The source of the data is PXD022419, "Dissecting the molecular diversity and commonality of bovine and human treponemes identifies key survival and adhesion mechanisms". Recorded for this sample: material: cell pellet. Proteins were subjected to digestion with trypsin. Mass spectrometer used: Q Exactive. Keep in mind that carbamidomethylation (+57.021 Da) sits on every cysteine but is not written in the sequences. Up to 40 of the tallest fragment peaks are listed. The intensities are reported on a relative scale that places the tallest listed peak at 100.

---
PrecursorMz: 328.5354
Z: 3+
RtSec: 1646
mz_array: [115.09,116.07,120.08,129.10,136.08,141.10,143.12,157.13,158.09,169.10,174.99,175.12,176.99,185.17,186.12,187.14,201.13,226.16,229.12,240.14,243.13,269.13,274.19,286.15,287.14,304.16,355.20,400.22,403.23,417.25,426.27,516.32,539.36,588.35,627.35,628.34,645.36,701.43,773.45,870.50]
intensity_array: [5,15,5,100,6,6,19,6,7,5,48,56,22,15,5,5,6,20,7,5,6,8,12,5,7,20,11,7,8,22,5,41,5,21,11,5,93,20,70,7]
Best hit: LPKEVLER
How sure: 99%
Modified residues: none | Formula: C44H78N12O13 | Error: +3.3 ppm | Explained intensity: 52% | Cleavages seen: 7 of 7 | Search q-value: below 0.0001 | Protein: Cytoplasmic filament protein A (cfpA, Q9RR47) | Residues: 57-64
Peak assignments: 175.12: y1+ +R, 304.16: y2+ +E, 417.25: y3+ +L, 516.32: y4+ +V, 645.36: y5+ +E, 773.45: y6+ +K, 870.50: y7+ +P, 158.09: y1-NH3+, 287.14: y2-NH3+, 400.22: y3-NH3+, 627.35: y5-H2O+, 201.13: int(EV-CO), 226.16: int(PK), 229.12: int(EV), 243.13: int(LE), 355.20: int(PKE)